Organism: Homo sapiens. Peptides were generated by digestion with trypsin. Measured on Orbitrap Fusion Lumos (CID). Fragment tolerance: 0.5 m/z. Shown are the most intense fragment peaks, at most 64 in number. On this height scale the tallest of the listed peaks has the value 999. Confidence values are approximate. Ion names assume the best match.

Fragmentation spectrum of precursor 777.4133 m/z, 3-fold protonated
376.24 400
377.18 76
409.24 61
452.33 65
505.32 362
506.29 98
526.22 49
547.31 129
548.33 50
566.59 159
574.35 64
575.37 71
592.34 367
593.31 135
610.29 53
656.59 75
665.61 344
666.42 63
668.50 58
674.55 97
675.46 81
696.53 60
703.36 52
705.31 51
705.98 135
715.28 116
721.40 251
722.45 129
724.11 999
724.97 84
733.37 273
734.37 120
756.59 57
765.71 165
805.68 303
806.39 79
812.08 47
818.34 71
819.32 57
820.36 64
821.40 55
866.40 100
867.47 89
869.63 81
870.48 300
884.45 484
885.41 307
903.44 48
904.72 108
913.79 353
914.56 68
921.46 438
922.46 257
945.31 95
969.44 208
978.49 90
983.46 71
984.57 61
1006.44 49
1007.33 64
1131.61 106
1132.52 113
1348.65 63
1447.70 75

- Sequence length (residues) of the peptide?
  Residue count: 17.

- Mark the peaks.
  376.24 [y1], 505.32 [y2], 592.34 [y3], 721.40 [y4], 884.45 [y5], 983.46 [y6], 547.31 [b3], 733.37 [b5], 820.36 [b6], 921.46 [b7], 1131.61 [b9], 566.59 [b9^2+], 674.55 [b11^2+], 724.11 [b12^2+], 805.68 [b13^2+], 913.79 [b15^2+], 574.35 [y3-H2O], 575.37 [y3-NH3], 703.36 [y4-H2O], 866.40 [y5-H2O], 696.53 [y10-H2O^2+], 903.44 [b7-H2O], 665.61 [b11-H2O^2+], 904.72 [b15-H2O^2+], 969.44 [b16-H2O^2+ or b16-NH3^2+], 377.18 [y1 M+1], 506.29 [y2 M+1], 548.33 [b3 M+1], 593.31 [y3 M+1], 722.45 [y4 M+1], 734.37 [b5 M+1], 885.41 [y5 M+1], 922.46 [b7 M+1]

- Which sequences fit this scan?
  (tmt)-SMVSVSTPISEVYESEK(tmt)
P(correct): 0.99